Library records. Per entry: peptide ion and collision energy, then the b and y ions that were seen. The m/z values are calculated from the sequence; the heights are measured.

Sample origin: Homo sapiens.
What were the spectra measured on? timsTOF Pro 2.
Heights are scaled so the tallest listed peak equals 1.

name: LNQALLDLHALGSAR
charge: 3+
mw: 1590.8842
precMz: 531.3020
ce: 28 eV
moz: [228.134,246.156,252.150,356.193,356.198,390.210,412.741,427.230,470.254,503.294,509.788,526.796,540.314,574.331,583.338,618.857,630.359,673.875,682.886,711.390,739.907,824.474,881.509,939.501,1052.585,1089.605,1165.669,1236.706]
intensity: [0.236,0.230,0.338,0.218,0.085,0.354,0.242,0.193,0.257,0.293,0.248,0.801,0.163,0.773,1.000,0.698,0.121,0.160,0.942,0.390,0.667,0.202,0.130,0.290,0.190,0.036,0.091,0.127]
assignment: ["b2","y2","y5^2","b3","y7^2","y4","y8^2","b4","y9^2","y5","b9^2","y10^2","b5","y6","y11^2","y12^2","b12^2","b13^2","y13^2","y7","y14^2","y8","b8","y9","y10","b10","y11","y12"]

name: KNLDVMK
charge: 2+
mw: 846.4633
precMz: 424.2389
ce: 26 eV
moz: [243.145,278.153,356.229,377.222,471.256,492.249,570.325,605.333,701.365,719.376]
intensity: [0.108,0.162,0.127,0.334,0.155,0.205,0.167,0.421,0.165,1.000]
assignment: ["b2","y2","b3","y3","b4","y4","b5","y5","b6","y6"]

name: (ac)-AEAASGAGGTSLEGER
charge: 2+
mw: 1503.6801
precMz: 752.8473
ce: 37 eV
moz: [243.098,314.135,361.183,385.172,472.204,490.226,529.225,600.262,603.310,657.284,690.342,714.305,791.389,815.353,848.411,905.432,976.469,1015.469,1033.491,1120.523,1191.560]
intensity: [0.841,0.637,0.416,1.000,0.265,0.496,0.319,0.212,0.363,0.381,0.646,0.336,0.442,0.327,0.655,0.867,0.611,0.575,0.734,0.531,0.221]
assignment: ["b2","b3","y3","b4","b5","y4","b6","b7","y5","b8","y6","b9","y7","b10","y8","y9","y10","b12","y11","y12","y13"]

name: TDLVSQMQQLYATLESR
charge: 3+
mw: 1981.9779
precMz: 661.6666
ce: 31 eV
moz: [330.166,516.266,540.788,605.325,670.337,676.362,775.365,827.417,839.426,1031.483,1080.568]
intensity: [0.213,0.307,0.353,0.327,0.573,0.767,0.347,0.320,1.000,0.347,0.387]
assignment: ["b3","b5","y9^2","y5","y11^2","y6","b7","y14^2","y7","b9","y9"]

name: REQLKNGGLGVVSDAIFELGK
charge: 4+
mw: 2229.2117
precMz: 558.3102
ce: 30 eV
moz: [442.241,490.258,527.294,589.327,626.362,655.389,731.401,788.422,852.470,909.012]
intensity: [0.793,0.632,0.517,0.667,0.678,0.736,0.828,0.483,0.828,1.000]
assignment: ["b8^2","y9^2","b4","y11^2","b12^2","b5","y15^2","y16^2","y17^2","y18^2"]

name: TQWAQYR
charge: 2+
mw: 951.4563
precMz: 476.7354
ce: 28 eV
moz: [230.114,338.182,466.241,487.230,537.278,615.289,723.357,851.416]
intensity: [0.067,0.121,0.110,0.073,0.173,0.066,1.000,0.054]
assignment: ["b2","y2","y3","b4","y4","b5","y5","y6"]

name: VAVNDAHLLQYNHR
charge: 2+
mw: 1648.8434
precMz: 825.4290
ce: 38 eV
moz: [384.224,426.221,570.288,707.347,717.343,820.431,830.427,933.515,943.511,1061.574,1080.570,1151.607,1224.637,1380.677,1475.739]
intensity: [0.117,0.283,0.130,0.287,0.198,0.097,1.000,0.283,0.146,0.255,0.045,0.101,0.121,0.049,0.040]
assignment: ["b4","y3","b6","b7","y5","b8","y6","b9","y7","b10","y8","y9","b11","y11","b13"]

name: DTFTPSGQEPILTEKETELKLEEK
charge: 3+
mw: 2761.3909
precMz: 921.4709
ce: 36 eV
moz: [364.150,465.198,518.282,646.377,688.369,706.304,759.461,795.435,834.363,900.504,989.551,1057.565,1101.081,1118.594,1149.607,1173.542,1200.131,1273.665]
intensity: [0.250,0.810,0.857,0.643,0.750,0.500,0.643,0.298,0.702,0.583,0.476,0.393,0.619,0.369,1.000,0.560,0.762,0.667]
assignment: ["b3","b4","y4","y5","y11^2","b7","y6","y13^2","b8","y15^2","y8","y18^2","y19^2","y9","y20^2","b11","y21^2","y22^2"]